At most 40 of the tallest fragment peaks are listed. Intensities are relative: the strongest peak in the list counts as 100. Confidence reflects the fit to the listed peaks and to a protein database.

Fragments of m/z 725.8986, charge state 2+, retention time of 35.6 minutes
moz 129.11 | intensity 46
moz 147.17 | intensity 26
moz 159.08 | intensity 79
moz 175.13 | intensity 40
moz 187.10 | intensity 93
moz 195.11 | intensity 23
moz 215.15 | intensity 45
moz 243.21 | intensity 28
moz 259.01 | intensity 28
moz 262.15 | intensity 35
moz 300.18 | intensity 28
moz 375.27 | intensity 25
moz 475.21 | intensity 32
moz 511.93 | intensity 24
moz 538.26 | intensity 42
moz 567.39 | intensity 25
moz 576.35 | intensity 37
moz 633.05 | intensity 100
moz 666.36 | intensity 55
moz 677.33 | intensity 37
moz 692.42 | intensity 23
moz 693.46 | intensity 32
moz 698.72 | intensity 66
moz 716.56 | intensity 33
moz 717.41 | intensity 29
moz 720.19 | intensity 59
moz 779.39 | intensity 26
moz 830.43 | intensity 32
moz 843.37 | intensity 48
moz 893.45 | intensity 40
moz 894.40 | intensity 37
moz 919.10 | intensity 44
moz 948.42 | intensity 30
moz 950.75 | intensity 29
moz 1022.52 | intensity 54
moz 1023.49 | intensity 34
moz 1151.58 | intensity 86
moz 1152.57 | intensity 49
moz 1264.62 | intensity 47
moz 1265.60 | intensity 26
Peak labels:
mz,ion
633.05,y10^2
187.10,b2
1151.58,y9
159.08,a2
666.36,y5
1022.52,y8
1152.57,y9 M+1
1264.62,y10
538.26,y4
175.13,y1
893.45,y7
576.35,y9^2
262.15,y2
1023.49,y8 M+1
716.56,p-H2O^2
300.18,b3
1265.60,y10 M+1
779.39,y6
567.39,y9-H2O^2
375.27,y3
511.93,y8^2
Best candidate: SVIEENIKYISR
Est. probability: 0.99
Monoisotopic mass: 1449.7827 Da | Matched intensity: 58% | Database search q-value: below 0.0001 | Protein's organism: Mus musculus | Measured neutral mass: 1449.783 Da

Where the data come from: Protease: trypsin. The instrument in this experiment was Orbitrap Fusion; ions were fragmented by HCD. Fragment tolerance: 0.5 m/z.